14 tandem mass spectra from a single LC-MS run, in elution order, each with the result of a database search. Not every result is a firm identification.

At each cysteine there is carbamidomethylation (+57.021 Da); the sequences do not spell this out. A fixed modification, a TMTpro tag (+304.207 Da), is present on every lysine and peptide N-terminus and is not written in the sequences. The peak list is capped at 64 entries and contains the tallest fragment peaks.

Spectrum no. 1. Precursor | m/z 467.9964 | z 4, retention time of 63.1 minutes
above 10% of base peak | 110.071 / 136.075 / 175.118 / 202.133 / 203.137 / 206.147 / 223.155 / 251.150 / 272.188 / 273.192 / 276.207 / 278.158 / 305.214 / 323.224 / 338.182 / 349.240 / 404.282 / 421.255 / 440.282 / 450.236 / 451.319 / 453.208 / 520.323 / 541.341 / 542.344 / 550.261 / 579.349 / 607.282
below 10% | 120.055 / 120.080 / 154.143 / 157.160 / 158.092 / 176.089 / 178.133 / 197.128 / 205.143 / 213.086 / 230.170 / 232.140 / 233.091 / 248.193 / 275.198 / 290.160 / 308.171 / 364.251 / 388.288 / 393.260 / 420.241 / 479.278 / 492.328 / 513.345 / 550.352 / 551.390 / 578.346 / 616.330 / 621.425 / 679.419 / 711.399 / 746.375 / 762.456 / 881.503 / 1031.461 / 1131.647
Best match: HIGLVYSGMGPDYR (confidence 90%)
Modified residues: only the fixed ones
Bond coverage: 6 of 13
Fragment assignments:
  110.071 imm H
  136.075 imm Y
  158.092 y1-NH3
  175.118 y1
  305.214 whole tag
  338.182 y2
  453.208 y3
  550.261 y4
  607.282 y5
  1131.647 b8

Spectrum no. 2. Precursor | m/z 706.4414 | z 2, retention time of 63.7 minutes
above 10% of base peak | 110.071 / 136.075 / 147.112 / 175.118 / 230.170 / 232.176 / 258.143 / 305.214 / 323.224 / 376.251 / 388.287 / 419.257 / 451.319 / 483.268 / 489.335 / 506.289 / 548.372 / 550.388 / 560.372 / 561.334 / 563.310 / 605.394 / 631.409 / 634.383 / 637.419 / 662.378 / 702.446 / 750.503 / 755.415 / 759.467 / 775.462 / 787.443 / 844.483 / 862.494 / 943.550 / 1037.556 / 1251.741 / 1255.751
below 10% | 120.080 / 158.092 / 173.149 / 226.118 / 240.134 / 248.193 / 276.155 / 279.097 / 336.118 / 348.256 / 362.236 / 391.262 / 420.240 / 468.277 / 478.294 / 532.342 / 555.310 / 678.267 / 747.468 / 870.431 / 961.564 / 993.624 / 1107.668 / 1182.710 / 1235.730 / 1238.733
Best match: NSGVISVK (confidence 99%)
Modified residues: only the fixed ones
Bond coverage: 7 of 7
Fragment assignments:
  305.214 whole tag
  391.262 a1
  419.257 b1
  451.319 y1
  478.294 a2
  506.289 b2
  550.388 y2
  563.310 b3
  634.383 a4
  637.419 y3
  662.378 b4
  747.468 a5
  750.503 y4
  775.462 b5
  844.483 b6-H2O
  862.494 b6
  943.550 b7-H2O
  961.564 b7
  993.624 y7

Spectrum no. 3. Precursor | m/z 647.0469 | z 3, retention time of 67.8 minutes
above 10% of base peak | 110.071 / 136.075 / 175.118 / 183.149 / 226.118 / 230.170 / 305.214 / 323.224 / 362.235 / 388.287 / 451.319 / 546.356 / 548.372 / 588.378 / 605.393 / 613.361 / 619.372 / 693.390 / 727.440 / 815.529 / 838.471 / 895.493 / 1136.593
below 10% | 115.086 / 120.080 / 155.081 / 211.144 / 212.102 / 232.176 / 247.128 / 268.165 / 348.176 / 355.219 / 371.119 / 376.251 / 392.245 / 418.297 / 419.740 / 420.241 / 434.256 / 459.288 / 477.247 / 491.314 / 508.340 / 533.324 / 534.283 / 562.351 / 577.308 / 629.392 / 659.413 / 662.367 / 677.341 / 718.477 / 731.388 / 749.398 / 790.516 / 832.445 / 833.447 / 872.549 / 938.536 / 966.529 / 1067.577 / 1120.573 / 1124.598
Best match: GPPGPQGATGPLGPK (confidence 99%)
Modified residues: only the fixed ones
Bond coverage: 12 of 14
Fragment assignments:
  155.081 internal PG
  183.149 internal PL-CO
  211.144 internal PL
  226.118 internal PQ
  268.165 internal GPL
  305.214 whole tag
  362.235 b1
  451.319 y1
  459.288 b2
  477.247 internal PPGPQ
  548.372 y2
  605.393 y3
  613.361 b4
  718.477 y4
  815.529 y5
  838.471 b6
  872.549 y6
  895.493 b7
  938.536 a8
  966.529 b8
  1067.577 b9
  1124.598 b10

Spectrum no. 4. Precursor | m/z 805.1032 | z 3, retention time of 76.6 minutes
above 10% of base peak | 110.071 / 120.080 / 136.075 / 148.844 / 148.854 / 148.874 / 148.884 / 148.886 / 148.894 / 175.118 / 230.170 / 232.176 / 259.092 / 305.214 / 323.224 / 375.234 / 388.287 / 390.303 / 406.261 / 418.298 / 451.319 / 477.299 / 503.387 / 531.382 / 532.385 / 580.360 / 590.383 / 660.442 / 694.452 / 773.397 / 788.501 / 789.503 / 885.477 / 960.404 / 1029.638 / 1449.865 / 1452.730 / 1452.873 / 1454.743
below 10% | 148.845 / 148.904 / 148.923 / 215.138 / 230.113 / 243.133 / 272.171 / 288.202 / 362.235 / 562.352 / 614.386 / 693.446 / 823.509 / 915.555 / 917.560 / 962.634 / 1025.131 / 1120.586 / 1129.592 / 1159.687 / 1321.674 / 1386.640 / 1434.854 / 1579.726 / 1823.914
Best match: TALSEEEEEELELRK (confidence 90%)
Modified residues: only the fixed ones
Bond coverage: 5 of 14
Fragment assignments:
  305.214 whole tag
  406.261 b1
  451.319 y1
  477.299 b2
  590.383 b3
  962.634 y5
  1823.914 y12

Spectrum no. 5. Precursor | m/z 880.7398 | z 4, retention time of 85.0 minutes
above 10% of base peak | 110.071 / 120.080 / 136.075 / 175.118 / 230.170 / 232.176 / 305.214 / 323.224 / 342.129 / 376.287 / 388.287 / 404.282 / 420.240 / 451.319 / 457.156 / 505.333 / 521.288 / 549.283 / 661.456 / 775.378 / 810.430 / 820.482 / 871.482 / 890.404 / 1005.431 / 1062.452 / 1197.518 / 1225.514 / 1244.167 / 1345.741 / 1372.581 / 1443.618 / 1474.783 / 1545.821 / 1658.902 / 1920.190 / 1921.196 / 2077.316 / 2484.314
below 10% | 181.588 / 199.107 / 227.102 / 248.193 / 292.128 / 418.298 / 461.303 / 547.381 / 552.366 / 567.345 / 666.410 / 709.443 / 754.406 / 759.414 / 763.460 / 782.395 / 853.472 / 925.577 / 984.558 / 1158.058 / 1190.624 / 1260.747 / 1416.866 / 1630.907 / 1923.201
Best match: DEPEDDGYFAPPKEDIKPLK (confidence 99%)
Modified residues: only the fixed ones
Bond coverage: 12 of 19
Fragment assignments:
  120.080 imm F
  136.075 imm Y
  199.107 internal EP-CO
  227.102 internal EP
  305.214 whole tag
  342.129 internal PED
  420.240 b1
  451.319 y1
  457.156 internal PEDD
  521.288 a2
  547.381 y4^2
  549.283 b2
  661.456 y3
  775.378 b4
  871.482 internal PPKED
  890.404 b5
  1005.431 b6
  1062.452 b7
  1197.518 a8
  1225.514 b8
  1372.581 b9
  1443.618 b10
  2077.316 y10

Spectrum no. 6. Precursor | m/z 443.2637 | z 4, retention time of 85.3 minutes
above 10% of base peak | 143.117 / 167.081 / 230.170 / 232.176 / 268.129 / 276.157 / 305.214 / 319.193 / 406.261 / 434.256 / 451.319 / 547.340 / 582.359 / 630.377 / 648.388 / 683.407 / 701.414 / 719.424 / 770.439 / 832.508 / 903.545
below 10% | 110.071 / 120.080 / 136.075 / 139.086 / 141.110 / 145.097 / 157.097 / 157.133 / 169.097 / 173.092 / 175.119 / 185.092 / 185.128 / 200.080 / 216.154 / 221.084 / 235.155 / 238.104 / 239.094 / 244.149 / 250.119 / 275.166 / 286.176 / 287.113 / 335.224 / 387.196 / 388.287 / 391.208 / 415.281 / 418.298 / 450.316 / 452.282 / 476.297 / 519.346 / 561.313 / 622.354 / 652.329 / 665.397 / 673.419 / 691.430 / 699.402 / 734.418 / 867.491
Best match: EITALAPSTMK (confidence 99%)
Modified residues: only the fixed ones
Bond coverage: 10 of 10
Fragment assignments:
  145.097 internal TA-CO
  157.097 internal PS-CO
  157.133 internal AL-CO
  167.081 internal PS-H2O
  169.097 internal AP
  173.092 internal TA
  185.092 internal PS
  185.128 internal AL
  286.176 internal ITA
  305.214 whole tag
  406.261 a1
  434.256 b1
  451.319 y1
  519.346 a2
  547.340 b2
  582.359 y2
  630.377 b3-H2O
  648.388 b3
  665.397 y3-H2O
  683.407 y3
  691.430 a4
  701.414 b4-H2O
  719.424 b4
  770.439 y4
  832.508 b5
  867.491 y5
  903.545 b6

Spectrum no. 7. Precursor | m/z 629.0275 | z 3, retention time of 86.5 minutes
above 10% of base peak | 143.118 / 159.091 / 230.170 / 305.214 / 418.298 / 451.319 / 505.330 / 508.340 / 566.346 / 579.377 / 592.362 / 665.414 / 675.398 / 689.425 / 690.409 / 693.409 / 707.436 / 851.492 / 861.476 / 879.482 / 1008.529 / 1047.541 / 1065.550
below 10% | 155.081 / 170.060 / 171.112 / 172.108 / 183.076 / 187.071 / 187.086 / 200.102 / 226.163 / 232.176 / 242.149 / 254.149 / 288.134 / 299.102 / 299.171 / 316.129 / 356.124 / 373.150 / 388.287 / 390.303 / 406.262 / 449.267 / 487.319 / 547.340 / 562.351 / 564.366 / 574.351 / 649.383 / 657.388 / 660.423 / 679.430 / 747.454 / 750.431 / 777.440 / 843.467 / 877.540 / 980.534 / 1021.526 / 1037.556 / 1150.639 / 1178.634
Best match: LSSTWEGIQAGK (confidence 99%)
Modified residues: only the fixed ones
Bond coverage: 11 of 11
Fragment assignments:
  143.118 internal GI-CO
  159.091 imm W
  171.112 internal GI
  172.108 internal QA-CO
  187.071 internal EG
  200.102 internal QA
  226.163 y1^2
  242.149 internal IQ
  288.134 internal TW
  299.171 internal GIQ
  305.214 whole tag
  316.129 internal WE
  373.150 internal WEG
  390.303 a1
  418.298 b1
  451.319 y1
  487.319 b2-H2O
  505.330 b2
  508.340 y2
  562.351 y3-NH3
  564.366 a3
  574.351 b3-H2O
  579.377 y3
  592.362 b3
  665.414 a4
  675.398 b4-H2O
  689.425 y4-H2O
  690.409 y4-NH3
  693.409 b4
  707.436 y4
  851.492 a5
  861.476 b5-H2O
  877.540 y6
  879.482 b5
  980.534 a6
  1008.529 b6
  1037.556 a7
  1047.541 b7-H2O
  1065.550 b7
  1150.639 a8
  1178.634 b8

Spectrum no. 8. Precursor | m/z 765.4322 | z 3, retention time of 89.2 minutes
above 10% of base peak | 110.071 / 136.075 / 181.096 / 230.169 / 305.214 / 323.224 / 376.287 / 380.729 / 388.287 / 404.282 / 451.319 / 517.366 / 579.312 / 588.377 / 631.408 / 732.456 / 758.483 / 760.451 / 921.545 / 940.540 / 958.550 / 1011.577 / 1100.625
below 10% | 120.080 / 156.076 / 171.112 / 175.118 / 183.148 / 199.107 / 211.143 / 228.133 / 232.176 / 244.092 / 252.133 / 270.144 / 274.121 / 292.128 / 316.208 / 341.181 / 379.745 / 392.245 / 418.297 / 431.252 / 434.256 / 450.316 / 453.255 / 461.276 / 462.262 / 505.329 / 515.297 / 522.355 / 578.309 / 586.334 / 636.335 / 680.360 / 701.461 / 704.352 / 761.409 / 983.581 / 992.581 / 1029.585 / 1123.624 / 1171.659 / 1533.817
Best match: VINEPTAAAMAYGLHK (confidence 99%)
Modified residues: only the fixed ones
Bond coverage: 14 of 15
Fragment assignments:
  110.071 imm H
  136.075 imm Y
  171.112 internal GL
  181.096 internal PT-H2O
  199.107 internal PT
  228.133 internal IN
  244.092 internal NE
  252.133 internal PTA-H2O
  270.144 internal PTA
  274.121 internal AAM
  292.128 internal AYG
  305.214 whole tag
  341.181 internal PTAA
  376.287 a1
  379.745 y4^2
  404.282 b1
  451.319 y1
  461.276 y5^2
  517.366 b2
  588.377 y2
  631.408 b3
  701.461 y3
  732.456 a4
  758.483 y4
  760.451 b4
  921.545 y5
  940.540 b6-H2O
  958.550 b6
  992.581 y6
  1011.577 b7-H2O
  1029.585 b7
  1100.625 b8
  1123.624 y7
  1171.659 b9

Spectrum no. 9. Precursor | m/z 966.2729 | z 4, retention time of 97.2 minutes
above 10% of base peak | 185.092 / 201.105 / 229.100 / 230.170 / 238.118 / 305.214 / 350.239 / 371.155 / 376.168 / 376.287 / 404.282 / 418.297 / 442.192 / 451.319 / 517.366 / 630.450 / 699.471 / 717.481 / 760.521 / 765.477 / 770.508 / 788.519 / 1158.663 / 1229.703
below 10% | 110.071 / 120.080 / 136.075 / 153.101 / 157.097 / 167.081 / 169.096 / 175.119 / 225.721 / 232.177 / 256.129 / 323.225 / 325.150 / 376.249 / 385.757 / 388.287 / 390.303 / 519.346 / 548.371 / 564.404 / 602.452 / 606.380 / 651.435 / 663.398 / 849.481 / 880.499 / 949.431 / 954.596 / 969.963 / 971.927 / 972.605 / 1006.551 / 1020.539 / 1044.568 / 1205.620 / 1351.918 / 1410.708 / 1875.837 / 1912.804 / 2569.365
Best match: VIISAPSADAPMFVM[Oxidation]GVNHEKYDNSLK (confidence 50%) or VIISAPSADAPM[Oxidation]FVMGVNHEKYDNSLK (confidence 45%)
Fragment assignments under the best match:
  110.071 imm H
  120.080 imm F
  136.075 imm Y
  157.097 internal GV
  167.081 internal PS-H2O
  169.096 internal AP
  185.092 internal PS
  201.105 internal PM-CO
  229.100 internal PM
  238.118 internal SAP-H2O
  256.129 internal SAP
  305.214 whole tag
  371.155 internal PSAD
  376.168 internal PMF
  376.287 a1
  404.282 b1
  442.192 internal PSADA
  451.319 y1
  517.366 b2
  564.404 y2
  602.452 a3
  630.450 b3
  651.435 y3
  699.471 b4-H2O
  717.481 b4
  760.521 a5
  765.477 y4
  770.508 b5-H2O
  788.519 b5
  880.499 y5
  954.596 b7-H2O
  972.605 b7
  1006.551 y12^2
  1158.663 b9
  1229.703 b10
  2569.365 y17-CH4SO

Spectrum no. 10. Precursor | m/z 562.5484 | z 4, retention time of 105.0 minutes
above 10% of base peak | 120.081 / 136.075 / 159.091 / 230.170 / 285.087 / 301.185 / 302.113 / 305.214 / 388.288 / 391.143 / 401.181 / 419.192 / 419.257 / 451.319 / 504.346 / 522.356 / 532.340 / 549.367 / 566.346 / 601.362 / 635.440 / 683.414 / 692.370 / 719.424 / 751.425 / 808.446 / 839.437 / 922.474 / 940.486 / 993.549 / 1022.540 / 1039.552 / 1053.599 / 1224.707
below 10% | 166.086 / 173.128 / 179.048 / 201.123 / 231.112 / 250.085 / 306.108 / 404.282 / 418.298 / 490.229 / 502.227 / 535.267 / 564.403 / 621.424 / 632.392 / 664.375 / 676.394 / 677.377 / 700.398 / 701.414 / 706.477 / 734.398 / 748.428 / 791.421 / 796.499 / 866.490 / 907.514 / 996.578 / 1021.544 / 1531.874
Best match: NICFTVWDVGGQDK (confidence 99%)
Modified residues: only the fixed ones
Bond coverage: 12 of 13
Fragment assignments:
  120.081 imm F
  159.091 imm W
  173.128 internal TV-CO
  201.123 internal TV
  302.113 internal WD
  305.214 whole tag
  401.181 internal VWD
  419.257 b1
  451.319 y1
  502.227 internal TVWD
  504.346 a2
  532.340 b2
  566.346 y2
  664.375 a3
  676.394 y3-H2O
  677.377 y3-NH3
  692.370 b3
  734.398 y4-NH3
  751.425 y4
  791.421 y5-NH3
  808.446 y5
  839.437 b4
  907.514 y6
  922.474 b5-H2O
  940.486 b5
  1021.544 b6-H2O
  1022.540 y7
  1039.552 b6

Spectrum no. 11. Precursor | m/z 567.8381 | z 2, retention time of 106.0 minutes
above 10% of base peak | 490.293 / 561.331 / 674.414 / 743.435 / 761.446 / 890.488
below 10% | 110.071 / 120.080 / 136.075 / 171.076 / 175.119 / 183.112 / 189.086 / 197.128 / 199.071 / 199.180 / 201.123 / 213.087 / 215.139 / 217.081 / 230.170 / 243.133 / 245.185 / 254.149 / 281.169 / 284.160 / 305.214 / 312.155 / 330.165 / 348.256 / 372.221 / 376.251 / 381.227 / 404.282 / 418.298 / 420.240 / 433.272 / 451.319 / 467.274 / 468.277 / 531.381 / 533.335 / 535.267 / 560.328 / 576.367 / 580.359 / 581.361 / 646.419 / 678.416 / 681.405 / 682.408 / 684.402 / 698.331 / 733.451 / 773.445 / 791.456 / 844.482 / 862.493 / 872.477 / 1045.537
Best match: AGGAISELL (confidence 99%)
Modified residues: only the fixed ones
Bond coverage: 7 of 8
Fragment assignments:
  183.112 internal IS-H2O
  189.086 internal SE-CO
  199.071 internal SE-H2O
  201.123 internal IS
  215.139 internal EL-CO
  217.081 internal SE
  243.133 internal EL
  245.185 y2
  305.214 whole tag
  312.155 internal ISE-H2O
  330.165 internal ISE
  348.256 a1
  376.251 b1
  433.272 b2
  490.293 b3
  533.335 a4
  561.331 b4
  646.419 a5
  674.414 b5
  733.451 a6
  743.435 b6-H2O
  761.446 b6
  862.493 a7
  872.477 b7-H2O
  890.488 b7

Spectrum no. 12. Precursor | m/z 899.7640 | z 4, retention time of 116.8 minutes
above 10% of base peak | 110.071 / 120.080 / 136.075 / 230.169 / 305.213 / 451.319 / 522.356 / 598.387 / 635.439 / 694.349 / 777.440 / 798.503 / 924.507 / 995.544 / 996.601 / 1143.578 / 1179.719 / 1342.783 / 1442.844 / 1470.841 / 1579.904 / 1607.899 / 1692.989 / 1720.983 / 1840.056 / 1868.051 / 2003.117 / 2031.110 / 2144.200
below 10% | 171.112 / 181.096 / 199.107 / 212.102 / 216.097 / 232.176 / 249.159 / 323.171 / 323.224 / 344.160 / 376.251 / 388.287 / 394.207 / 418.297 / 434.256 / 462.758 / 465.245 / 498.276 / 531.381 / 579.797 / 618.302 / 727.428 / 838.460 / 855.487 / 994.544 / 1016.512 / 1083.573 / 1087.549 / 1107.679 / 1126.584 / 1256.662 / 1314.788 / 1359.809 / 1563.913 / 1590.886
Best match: EKLEAYQHLFYLLQTNPTYLAK (confidence 99%)
Modified residues: only the fixed ones
Bond coverage: 14 of 21
Fragment assignments:
  110.071 imm H
  120.080 imm F
  136.075 imm Y
  171.112 internal PT-CO
  181.096 internal PT-H2O
  199.107 internal PT
  212.102 internal NP
  216.097 internal TN
  305.213 whole tag
  434.256 b1
  451.319 y1
  522.356 y2
  635.439 y3
  798.503 y4
  996.601 y6
  1179.719 b5
  1314.788 a6
  1342.783 b6
  1442.844 a7
  1470.841 b7
  1579.904 a8
  1590.886 b8-NH3
  1607.899 b8
  1692.989 a9
  1720.983 b9
  1840.056 a10
  1868.051 b10
  2003.117 a11
  2031.110 b11
  2144.200 b12
Probable co-eluting peptide: ATSNVFAMFDQSQIQEFK, 3+, precursor 900.47. Ions: y2 598.387, y3 727.428, b5 777.440, y4 855.487, b6 924.507, b7 995.544, b8 1126.584

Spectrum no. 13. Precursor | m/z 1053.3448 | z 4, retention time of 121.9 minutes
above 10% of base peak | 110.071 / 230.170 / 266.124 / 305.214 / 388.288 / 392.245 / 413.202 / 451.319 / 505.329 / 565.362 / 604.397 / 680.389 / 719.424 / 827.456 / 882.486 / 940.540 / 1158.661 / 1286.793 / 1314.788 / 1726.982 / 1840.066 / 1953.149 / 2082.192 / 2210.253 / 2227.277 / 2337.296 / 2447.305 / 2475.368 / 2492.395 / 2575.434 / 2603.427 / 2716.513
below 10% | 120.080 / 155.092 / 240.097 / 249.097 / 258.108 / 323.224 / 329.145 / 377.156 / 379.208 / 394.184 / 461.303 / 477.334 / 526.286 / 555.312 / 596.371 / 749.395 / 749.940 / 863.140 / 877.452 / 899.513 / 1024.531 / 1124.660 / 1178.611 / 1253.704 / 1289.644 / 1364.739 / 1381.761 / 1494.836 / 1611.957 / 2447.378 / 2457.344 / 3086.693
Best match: SIVDYKPSLDLLEQQHQLIQEALIFDNK (confidence 99%)
Modified residues: only the fixed ones
Bond coverage: 24 of 27
Fragment assignments:
  110.071 imm H
  120.080 imm F
  240.097 internal EQ-H2O
  258.108 internal EQ
  266.124 internal QH
  305.214 whole tag
  329.145 internal QEA
  379.208 internal HQL
  392.245 b1
  394.184 internal QQH
  413.202 internal PSLD
  451.319 y1
  477.334 a2
  505.329 b2
  526.286 internal PSLDL
  565.362 y2
  596.371 internal YK
  604.397 b3
  680.389 y3
  719.424 b4
  749.940 b8^2
  827.456 y4
  882.486 b5
  940.540 y5
  1124.660 y7
  1253.704 y8
  1286.793 a6
  1314.788 b6
  1364.739 y9-NH3
  1381.761 y9
  1494.836 y10
  1611.957 b9
  1726.982 b10
  1840.066 b11
  1953.149 b12
  2082.192 b13
  2210.253 b14
  2447.378 a16
  2457.344 b16-H2O
  2475.368 b16
  2575.434 a17
  2603.427 b17
  2716.513 b18
  3086.693 b21

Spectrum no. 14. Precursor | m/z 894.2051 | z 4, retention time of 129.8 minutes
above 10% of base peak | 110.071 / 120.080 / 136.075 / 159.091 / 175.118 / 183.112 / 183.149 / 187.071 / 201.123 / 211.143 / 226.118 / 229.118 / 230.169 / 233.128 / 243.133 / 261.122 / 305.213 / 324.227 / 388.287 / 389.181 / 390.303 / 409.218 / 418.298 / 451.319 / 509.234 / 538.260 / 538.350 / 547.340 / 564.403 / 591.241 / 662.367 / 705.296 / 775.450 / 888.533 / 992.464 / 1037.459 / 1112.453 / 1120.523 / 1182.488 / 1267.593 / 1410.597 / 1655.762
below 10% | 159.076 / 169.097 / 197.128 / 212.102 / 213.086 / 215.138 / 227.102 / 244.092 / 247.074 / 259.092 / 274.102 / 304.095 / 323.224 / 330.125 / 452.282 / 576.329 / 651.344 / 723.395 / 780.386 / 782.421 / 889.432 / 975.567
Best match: IEDLLSGEGEAPILLPYQFQM[Oxidation]EEIESFR (confidence 90%)
Modified residues: oxidation on M21
Bond coverage: 11 of 27
Fragment assignments:
  120.080 imm F
  136.075 imm Y
  175.118 y1
  244.092 internal GEG
  261.122 y4-NH3^2
  274.102 internal SGE
  305.213 whole tag
  324.227 internal PIL
  389.181 internal PYQ
  390.303 a1
  409.218 y3
  418.298 b1
  538.260 y4
  547.340 b2
  651.344 y5
  662.367 b3
  775.450 b4
  780.386 y6
  888.533 b5
  975.567 b6
  992.464 y8-CH4SO
  1120.523 y9-CH4SO
  1267.593 y10-CH4SO
  1655.762 y13-CH4SO

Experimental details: The sample was obtained from Mus musculus. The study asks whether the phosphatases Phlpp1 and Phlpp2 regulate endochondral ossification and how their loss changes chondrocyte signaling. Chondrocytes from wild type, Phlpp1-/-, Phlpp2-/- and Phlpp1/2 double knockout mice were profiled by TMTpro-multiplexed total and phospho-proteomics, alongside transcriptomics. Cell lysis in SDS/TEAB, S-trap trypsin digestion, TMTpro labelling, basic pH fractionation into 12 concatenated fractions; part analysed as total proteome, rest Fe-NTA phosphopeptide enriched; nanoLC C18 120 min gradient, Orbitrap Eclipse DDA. Sample details: material: chondrocytes; extract: total protein (unenriched); fraction: 12. Cleaved with trypsin.